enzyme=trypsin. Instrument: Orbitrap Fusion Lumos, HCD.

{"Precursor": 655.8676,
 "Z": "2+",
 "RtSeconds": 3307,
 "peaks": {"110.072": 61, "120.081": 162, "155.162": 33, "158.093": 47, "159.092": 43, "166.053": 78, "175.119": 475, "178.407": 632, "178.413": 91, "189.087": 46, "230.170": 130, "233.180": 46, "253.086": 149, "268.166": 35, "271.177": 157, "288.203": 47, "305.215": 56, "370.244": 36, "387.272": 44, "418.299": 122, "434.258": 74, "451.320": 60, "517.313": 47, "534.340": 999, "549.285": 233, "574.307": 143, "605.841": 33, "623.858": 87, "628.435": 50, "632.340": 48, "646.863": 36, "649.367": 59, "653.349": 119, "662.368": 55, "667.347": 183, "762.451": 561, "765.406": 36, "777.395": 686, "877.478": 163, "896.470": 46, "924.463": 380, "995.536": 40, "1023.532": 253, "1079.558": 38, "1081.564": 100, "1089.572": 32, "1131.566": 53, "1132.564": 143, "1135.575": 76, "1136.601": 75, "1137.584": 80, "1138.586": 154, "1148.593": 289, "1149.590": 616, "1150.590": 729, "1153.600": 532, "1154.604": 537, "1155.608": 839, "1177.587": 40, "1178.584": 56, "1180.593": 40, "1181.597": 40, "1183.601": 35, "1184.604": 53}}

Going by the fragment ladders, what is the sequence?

The precursor at m/z 655.8676 with charge 2+ has a neutral mass of 1309.721 Da.

y ions, from the C-terminus, starting at water plus a proton (19.018):
y1 175.119: +156.101 = R
y2 288.203: +113.084 = L/I
y3 387.272: +99.069 = V
y4 534.340: +147.068 = F
y5 649.367: +115.027 = D
y6 762.451: +113.084 = L/I
y7 877.478: +115.027 = D
Subtracting the last y ion from MH+: 433.25 = E with the terminal +304.21

The b series goes from the N-terminus, and its starting value is a proton (1.007):
b1 434.258: +433.251 = E with the terminal +304.21
b2 549.285: +115.027 = D
b3 662.368: +113.083 = L/I
b4 777.395: +115.027 = D
b5 924.463: +147.068 = F
b6 1023.532: +99.069 = V
End of the b ladder to MH+ - H2O: 269.19 = a gap that fits L/I + R (order open)

Matched to [TMTpro]-EDLDFVLR, 1309.720 Da calc. Telling L from I takes more than these masses.

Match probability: 0.99
Peak annotations:
534.34	y4
777.40	b4
762.45	y6
175.12	y1
924.46	b5
1023.53	b6
549.29	b2
877.48	y7
120.08	Imm-F
271.18	y2-NH3
434.26	b1
649.37	y5
305.22	cleaved tag
662.37	b3
632.34	y5-NH3
517.31	y4-NH3
288.20	y2
158.09	y1-NH3
896.47	a5
387.27	y3
995.54	a6
646.86	precursor-H2O 2+
370.24	y3-NH3